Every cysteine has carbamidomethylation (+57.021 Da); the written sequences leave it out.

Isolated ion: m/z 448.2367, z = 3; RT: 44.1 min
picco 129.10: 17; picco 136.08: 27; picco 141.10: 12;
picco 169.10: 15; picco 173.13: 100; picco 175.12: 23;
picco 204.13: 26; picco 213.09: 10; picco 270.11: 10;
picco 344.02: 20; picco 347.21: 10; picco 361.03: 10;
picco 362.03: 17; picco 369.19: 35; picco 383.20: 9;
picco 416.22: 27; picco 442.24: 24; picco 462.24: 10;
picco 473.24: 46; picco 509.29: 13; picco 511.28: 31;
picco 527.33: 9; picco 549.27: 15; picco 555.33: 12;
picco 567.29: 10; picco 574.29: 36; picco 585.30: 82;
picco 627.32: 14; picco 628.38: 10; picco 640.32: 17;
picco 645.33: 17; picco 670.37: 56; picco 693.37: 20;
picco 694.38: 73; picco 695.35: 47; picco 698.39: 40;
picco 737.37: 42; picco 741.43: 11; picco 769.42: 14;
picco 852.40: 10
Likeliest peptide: ERELGLATGPDGK
Estimated probability: 99%
Formula: C56H95N17O21
Calculated monoisotopic mass: 1341.6888 Da
Cleavages seen: 6 of 12
Observed mass: 1341.688 Da
Identified fragments: {"585.30": "b5", "473.24": "y5", "698.39": "b6", "574.29": "y6", "416.22": "y4", "204.13": "y2", "645.33": "y7", "129.10": "y1-H2O", "769.42": "b7", "627.32": "y7-H2O", "741.43": "a7", "567.29": "b5-H2O", "270.11": "int GPD"}
Looks chimeric with: RPSTLDPAVDPEGAHAR [z=4] - y1 175.12, b4 442.24, y5 511.28, b5 555.33, y6 640.32, y7 737.37, y8 852.40

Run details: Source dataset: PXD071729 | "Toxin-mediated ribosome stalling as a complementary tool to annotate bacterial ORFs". Sample from Mycobacterium tuberculosis H37Rv. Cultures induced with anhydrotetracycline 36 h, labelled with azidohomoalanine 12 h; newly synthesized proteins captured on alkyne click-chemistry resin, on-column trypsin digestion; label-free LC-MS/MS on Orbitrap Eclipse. enzyme=trypsin. What were the spectra measured on? Orbitrap Eclipse.